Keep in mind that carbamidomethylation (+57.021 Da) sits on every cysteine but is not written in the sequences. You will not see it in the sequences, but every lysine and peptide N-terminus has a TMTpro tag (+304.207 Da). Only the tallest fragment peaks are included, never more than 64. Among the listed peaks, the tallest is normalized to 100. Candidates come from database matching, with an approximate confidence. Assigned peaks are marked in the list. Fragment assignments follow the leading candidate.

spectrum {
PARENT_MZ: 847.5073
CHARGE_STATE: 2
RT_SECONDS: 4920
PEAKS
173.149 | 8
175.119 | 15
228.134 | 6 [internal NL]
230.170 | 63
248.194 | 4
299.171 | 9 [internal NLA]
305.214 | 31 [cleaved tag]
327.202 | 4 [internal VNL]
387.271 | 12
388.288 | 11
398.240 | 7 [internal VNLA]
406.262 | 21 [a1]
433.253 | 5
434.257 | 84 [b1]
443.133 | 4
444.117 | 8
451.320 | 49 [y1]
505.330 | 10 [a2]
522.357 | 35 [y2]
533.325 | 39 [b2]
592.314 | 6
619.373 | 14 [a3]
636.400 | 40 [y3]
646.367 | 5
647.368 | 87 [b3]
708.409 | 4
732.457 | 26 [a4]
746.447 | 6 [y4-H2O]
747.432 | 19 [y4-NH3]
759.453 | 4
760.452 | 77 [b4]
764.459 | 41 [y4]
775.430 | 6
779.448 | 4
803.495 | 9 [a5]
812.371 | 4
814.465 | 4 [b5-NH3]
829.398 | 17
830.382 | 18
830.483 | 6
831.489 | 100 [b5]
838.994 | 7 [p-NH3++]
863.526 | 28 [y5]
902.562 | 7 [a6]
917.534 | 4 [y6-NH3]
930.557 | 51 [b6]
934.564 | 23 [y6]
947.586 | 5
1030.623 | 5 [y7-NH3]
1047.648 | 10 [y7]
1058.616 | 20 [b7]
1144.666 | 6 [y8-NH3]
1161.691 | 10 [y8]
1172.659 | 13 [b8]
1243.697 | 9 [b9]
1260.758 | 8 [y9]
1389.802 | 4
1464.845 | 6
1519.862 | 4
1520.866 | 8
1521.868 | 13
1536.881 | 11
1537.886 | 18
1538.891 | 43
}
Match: EVNLAVQNAK (99%)
Modifications: only the fixed ones
Elemental formula: C62[13C]14H130N16[15N]4O22
Precursor error: -1.1 ppm
Explained intensity: 74%
Backbone bonds with an ion: 9 of 9
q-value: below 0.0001
Protein: 4-trimethylaminobutyraldehyde dehydrogenase (ALDH9A1, P49189)
Precursor neutral mass: 1693.000 Da
Order taken from the database: none

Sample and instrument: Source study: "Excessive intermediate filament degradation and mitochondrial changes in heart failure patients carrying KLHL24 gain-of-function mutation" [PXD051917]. The sample material stems from Homo sapiens. Protease used: trypsin. MS instrument: Orbitrap Exploris 480 | fragmentation: HCD.